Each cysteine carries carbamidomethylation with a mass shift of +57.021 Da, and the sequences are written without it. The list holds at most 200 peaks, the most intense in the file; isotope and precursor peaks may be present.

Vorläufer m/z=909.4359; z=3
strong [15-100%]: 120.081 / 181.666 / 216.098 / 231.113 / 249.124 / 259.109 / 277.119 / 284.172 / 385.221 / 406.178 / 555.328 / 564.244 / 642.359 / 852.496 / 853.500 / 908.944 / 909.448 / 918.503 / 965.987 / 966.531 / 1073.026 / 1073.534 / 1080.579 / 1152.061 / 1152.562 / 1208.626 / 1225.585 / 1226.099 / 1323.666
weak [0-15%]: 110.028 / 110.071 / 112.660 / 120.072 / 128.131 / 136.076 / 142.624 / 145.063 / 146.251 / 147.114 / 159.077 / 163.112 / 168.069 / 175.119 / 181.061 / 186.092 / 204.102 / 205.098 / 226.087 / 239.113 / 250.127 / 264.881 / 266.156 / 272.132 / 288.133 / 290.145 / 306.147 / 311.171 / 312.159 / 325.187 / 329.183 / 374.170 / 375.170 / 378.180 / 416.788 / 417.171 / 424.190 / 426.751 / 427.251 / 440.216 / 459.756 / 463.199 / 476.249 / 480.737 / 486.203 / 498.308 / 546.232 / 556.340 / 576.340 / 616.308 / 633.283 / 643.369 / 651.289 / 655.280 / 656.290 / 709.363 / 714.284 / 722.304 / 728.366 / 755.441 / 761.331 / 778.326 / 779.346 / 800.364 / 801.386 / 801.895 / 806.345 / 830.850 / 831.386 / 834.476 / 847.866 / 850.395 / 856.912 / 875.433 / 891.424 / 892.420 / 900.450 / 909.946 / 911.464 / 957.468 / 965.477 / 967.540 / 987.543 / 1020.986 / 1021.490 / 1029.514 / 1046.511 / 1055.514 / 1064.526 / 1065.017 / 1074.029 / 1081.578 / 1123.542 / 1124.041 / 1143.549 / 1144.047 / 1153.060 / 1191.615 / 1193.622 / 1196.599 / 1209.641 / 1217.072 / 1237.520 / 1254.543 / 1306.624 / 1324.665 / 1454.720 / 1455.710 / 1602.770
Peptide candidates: {"EFFGTSQLSQFMDQNNPLSGLTHK": 0.99}
Modifications: none
Formula: C120H180N32O39S
Monoisotopic mass: 2725.2806 Da
Precursor mass error: +1.9 ppm
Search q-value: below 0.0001
Protein: DNA-directed RNA polymerase subunit beta (rpoB, P9WGY9)
Marked peaks: 249.124: a2+, 852.496: y8+, 120.081: immonium F, 642.359: y6+, 277.119: b2+, 1323.666: y12+, 1073.026: y19++, 1152.061: y21++, 555.328: y5+, 1073.534: y19++ 13C, 966.531: y9+, 1080.579: y10+, 1152.562: y21++ 13C, 853.500: y8+ 13C, 965.987: y17++ 13C, 216.098: int(SQ), 284.172: y2+, 385.221: y3+, 1225.585: y22++, 1208.626: y11+, 564.244: b5-H2O+, 406.178: b3-H2O+, 259.109: b2-H2O+, 1454.720: y13+, 1074.029: y19++ 13C2, 463.199: b4-H2O+, 426.751: y8++, 856.912: y15-NH3++, 1029.514: y18++, 965.477: y17++, 1324.665: y12+ 13C, 1081.578: y10+ 13C, 1143.549: y21-NH3++, 1191.615: y11-NH3+, 1124.041: y20++ 13C, 801.895: y14++ 13C, 250.127: a2+ 13C, 288.133: int(FGT-H2O), 779.346: b7-H2O+, 892.420: b8-H2O+, 1021.490: y18-NH3++ 13C, 967.540: y9+ 13C, 834.476: y8-H2O+, 1064.526: y19-NH3++, 1020.986: y18-NH3++, 801.386: y14++, 1153.060: y21++ 13C2, 205.098: int(FG), 1144.047: y21-NH3++ 13C, 755.441: y7+, 1123.542: y20++, 1217.072: y22-NH3++, 374.170: int(GTSQ), 1306.624: y12-NH3+, 329.183: int(SQL), 651.289: b6-H2O+, 239.113: int(TH), 498.308: y4+, 476.249: int(LSQF), 147.114: y1+, 306.147: int(FGT), 427.251: y8++ 13C, 424.190: b3+, 325.187: int(NPL), 159.077: int(GT), 311.171: int(SQL-H2O), 110.071: immonium H

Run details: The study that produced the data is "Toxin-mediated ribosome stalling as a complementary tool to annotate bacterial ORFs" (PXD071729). This one is from Mycobacterium tuberculosis H37Rv. Enzymatic digestion was performed using trypsin. Mass spectrometer: Orbitrap Eclipse.